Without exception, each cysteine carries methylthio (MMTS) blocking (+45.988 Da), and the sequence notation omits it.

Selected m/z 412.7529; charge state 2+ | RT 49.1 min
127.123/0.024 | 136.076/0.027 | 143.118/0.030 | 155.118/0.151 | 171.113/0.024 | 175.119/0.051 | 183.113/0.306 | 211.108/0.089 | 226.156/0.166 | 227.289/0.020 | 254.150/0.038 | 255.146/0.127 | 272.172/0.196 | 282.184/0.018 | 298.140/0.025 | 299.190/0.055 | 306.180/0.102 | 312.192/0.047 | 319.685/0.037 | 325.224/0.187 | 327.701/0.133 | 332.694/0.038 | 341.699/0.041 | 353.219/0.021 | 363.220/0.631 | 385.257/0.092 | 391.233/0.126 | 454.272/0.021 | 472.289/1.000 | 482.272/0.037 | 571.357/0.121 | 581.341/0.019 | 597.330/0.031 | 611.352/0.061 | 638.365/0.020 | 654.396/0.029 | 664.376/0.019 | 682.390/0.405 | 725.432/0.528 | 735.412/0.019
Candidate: VAT(-18.01)VSLPR (0.90)
Mods: dehydration on T3 | Calculated mass: 823.4916 Da | Precursor mass error: -0.4 ppm | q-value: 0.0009 | From protein: Trypsin (P00761) | Protein positions: 108-115 | Measured neutral mass: 823.491 Da
Annotated peaks: 175.119 y1; 272.172 y2; 385.257 y3; 472.289 y4; 571.357 y5; 654.396 y6; 327.701 y6²⁺; 725.432 y7; 363.220 y7²⁺; 171.113 b2; 254.150 b3; 353.219 b4; 255.146 y2-NH3; 143.118 a2; 226.156 a3; 325.224 a4; 155.118 T(-18.01)V-CO internal; 183.113 T(-18.01)V internal

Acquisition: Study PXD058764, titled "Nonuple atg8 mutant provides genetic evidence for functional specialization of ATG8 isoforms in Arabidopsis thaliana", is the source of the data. Taxonomy: Arabidopsis thaliana. Recorded for this sample: strain: Col-0; material: seedlings, 7-day-old; extract: streptavidin pull-down of biotinylated proteins, on-bead trypsin digest. Enzymatic digestion was performed using trypsin. The mass spectrometer used was Orbitrap Exploris 480, with HCD as the fragmentation method.